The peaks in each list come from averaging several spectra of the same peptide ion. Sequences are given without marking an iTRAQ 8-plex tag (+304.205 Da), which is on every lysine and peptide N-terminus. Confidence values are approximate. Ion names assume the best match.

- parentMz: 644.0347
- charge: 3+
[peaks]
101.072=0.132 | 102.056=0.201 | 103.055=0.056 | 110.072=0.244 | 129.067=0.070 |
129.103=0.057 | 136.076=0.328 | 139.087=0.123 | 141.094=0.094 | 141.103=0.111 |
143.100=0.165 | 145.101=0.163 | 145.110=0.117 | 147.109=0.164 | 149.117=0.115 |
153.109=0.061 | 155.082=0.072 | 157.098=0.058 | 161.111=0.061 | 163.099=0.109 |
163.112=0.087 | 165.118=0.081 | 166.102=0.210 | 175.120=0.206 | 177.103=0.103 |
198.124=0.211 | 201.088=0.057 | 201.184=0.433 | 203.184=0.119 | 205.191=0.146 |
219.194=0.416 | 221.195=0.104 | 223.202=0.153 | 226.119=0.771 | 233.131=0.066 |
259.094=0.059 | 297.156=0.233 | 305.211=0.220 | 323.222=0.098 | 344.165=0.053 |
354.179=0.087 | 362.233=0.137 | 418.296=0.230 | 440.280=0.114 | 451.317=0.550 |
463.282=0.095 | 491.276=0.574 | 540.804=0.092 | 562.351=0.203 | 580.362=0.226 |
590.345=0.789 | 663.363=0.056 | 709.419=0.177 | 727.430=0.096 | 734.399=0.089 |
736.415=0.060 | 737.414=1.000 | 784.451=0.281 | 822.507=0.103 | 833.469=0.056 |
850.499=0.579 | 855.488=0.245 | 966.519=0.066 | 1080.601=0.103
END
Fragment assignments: 451.317 = y1+ | 580.362 = y2+ | 727.430 = y3+ | 784.451 = y4+ | 855.488 = y5+ | 1080.601 = y7+ | 540.804 = y7++ | 362.233 = b1+ | 491.276 = b2+ | 590.345 = b3+ | 737.414 = b4+ | 850.499 = b5+ | 709.419 = y3-H2O+ | 966.519 = y6-NH3+ | 463.282 = a2+ | 562.351 = a3+ | 822.507 = a5+ | 129.067 = int AG | 198.124 = int PQ-CO | 226.119 = int PQ | 297.156 = int PQA | 354.179 = int PQAG | 101.072 = Imm-Q | 102.056 = Imm-E | 305.211 = whole tag
Candidate peptides:
* GEVFLPQAGFEK (0.99)
Modifications: only the fixed ones | Bond coverage: 10 of 11 | Taxon: Escherichia coli

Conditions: Material from Escherichia coli was analysed. Fragmentation by HCD.